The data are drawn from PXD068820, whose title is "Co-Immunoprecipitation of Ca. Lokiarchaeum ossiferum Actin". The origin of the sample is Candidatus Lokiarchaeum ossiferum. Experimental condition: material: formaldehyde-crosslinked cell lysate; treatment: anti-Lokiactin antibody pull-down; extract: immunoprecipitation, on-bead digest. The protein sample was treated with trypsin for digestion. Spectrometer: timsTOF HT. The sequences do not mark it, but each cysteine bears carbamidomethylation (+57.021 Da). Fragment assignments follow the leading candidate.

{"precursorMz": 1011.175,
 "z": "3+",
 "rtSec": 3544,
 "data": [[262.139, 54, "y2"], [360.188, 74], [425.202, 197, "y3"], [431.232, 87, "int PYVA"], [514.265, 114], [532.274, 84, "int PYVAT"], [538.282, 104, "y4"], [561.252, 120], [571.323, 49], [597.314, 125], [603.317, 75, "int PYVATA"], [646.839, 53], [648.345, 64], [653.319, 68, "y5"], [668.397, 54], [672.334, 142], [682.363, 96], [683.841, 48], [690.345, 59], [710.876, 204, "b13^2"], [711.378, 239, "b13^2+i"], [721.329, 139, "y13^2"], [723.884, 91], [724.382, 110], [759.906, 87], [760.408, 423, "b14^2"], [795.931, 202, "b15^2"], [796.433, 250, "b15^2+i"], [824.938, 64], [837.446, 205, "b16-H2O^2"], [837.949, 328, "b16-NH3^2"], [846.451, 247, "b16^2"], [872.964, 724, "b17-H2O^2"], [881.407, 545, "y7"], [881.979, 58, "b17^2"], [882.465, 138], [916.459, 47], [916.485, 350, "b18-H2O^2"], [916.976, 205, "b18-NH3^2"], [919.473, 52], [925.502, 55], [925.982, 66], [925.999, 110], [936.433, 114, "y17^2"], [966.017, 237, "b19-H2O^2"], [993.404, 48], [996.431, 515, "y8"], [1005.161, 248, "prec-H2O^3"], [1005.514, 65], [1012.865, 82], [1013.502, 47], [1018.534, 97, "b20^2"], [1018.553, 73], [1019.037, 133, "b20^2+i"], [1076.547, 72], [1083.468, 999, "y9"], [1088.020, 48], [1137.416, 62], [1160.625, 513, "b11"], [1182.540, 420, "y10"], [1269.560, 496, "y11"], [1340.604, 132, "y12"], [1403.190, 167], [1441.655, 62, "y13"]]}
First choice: NLPMIVAAHNVPYVATASVSDPMDLYDK - high, 99%
Modifications: none; Cleavages seen: 14 of 27; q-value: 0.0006; Protein's organism: Candidatus Lokiarchaeum; Precursor neutral mass: 3030.503 Da